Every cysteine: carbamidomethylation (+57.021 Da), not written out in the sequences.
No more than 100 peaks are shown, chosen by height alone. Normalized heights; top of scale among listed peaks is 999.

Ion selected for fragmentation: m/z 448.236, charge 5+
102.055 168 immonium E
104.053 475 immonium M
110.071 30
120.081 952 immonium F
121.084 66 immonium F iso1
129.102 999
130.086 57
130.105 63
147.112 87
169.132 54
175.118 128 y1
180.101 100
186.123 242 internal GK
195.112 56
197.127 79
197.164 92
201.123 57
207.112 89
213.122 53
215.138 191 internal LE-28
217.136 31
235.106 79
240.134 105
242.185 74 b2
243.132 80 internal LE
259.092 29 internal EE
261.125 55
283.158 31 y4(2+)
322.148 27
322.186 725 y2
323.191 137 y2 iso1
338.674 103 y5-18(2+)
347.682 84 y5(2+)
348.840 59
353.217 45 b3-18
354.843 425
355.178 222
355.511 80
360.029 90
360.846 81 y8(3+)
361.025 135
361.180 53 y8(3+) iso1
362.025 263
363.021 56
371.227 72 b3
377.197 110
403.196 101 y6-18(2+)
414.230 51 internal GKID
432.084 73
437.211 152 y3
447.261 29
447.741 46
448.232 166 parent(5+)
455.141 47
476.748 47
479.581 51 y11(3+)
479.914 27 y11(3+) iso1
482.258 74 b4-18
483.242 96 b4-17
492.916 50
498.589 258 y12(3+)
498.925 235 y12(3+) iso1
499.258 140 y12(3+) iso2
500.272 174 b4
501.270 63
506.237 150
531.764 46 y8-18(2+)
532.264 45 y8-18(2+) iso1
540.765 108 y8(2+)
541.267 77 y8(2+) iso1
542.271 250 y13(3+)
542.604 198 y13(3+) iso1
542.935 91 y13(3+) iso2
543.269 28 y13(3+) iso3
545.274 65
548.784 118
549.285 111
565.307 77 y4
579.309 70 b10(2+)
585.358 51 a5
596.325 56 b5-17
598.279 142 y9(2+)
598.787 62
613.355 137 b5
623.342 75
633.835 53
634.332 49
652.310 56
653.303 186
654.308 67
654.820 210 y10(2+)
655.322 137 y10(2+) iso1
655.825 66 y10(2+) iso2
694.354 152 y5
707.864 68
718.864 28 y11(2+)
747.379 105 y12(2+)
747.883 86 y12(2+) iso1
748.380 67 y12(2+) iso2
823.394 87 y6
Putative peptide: KLEELMGKIDEKEEKDFR
Reliability: 0.99
PTMs: none; Chemical formula: C97H161N25O33S; Monoisotopic mass: 2236.1409 Da; Share of listed intensity explained: 60%; Backbone bonds with an ion: 15 of 17; From protein: Izumo sperm-egg fusion protein 3 (IZUMO3, Q5VZ72); Position in protein: 219-236; Species: Homo sapiens; Measured neutral mass: 2236.144 Da; Order not shown by the fragments: K1-L2, E11-K12

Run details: organism=Homo sapiens. The sample: material: ejaculated spermatozoa. Proteolytic enzyme: trypsin. The technique used to fragment the peptides was HCD.